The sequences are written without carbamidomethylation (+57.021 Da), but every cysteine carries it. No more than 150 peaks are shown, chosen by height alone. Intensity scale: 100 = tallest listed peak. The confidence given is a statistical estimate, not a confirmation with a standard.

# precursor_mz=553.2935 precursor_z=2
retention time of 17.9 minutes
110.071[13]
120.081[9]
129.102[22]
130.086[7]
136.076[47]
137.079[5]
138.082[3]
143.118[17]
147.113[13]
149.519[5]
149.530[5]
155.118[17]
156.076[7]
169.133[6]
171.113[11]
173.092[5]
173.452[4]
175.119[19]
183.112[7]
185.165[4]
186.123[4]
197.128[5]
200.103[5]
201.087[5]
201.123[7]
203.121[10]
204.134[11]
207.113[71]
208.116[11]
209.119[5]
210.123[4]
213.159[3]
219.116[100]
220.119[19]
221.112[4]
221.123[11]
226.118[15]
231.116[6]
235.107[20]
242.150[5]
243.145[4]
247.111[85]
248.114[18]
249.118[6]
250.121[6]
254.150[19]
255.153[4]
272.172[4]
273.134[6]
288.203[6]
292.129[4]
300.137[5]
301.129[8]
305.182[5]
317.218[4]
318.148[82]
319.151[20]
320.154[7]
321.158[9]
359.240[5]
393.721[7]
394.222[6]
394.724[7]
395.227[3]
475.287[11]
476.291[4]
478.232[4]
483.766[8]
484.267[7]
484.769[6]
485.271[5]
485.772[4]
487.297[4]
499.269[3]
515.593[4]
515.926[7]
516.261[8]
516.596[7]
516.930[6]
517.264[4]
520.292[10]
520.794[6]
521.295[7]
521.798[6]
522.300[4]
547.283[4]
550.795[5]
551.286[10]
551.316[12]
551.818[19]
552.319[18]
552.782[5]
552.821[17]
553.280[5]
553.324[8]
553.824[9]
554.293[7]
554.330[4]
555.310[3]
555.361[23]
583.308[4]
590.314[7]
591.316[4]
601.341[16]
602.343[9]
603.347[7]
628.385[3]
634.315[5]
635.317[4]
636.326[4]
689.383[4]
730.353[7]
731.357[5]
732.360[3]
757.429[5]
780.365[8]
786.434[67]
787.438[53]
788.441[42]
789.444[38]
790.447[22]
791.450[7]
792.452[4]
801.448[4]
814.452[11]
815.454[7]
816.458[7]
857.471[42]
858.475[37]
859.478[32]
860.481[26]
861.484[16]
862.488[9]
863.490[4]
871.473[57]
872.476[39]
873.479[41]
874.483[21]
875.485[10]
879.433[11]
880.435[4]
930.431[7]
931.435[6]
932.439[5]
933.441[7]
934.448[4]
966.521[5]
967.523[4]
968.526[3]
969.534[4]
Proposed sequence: AYGGGVNQALR
Confidence: 0.99
Calculated monoisotopic mass: 1104.5676 Da
Explained intensity: 21%
Protein's organism: Escherichia coli
Residues whose order the peaks leave open: A1-Y2, G5-V6
Explained peaks: [(136.076, "Y immonium"), (137.079, "Y immonium 13C"), (175.119, "y(1)"), (207.113, "a(2)"), (208.116, "a(2) 13C"), (235.107, "b(2)"), (288.203, "y(2)"), (292.129, "b(3)"), (359.240, "y(3)"), (487.297, "y(4)"), (601.341, "y(5)"), (602.343, "y(5) 13C"), (603.347, "y(5) 13C2"), (757.429, "y(7)"), (814.452, "y(8)"), (815.454, "y(8) 13C"), (871.473, "y(9)"), (872.476, "y(9) 13C"), (873.479, "y(9) 13C2"), (874.483, "y(9) 13C3")]

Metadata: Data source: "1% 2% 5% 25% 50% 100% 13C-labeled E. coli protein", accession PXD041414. Origin (species): Escherichia coli. Sample details: material: cells; medium: M9 minimal medium with glucose; extract: TCA-acetone protein extract, FASP tryptic digest; treatment: 13C-glucose labelling; dose: 5% 13C atom abundance. The sample was digested using trypsin. MS/MS on Orbitrap Fusion, fragmentation by HCD.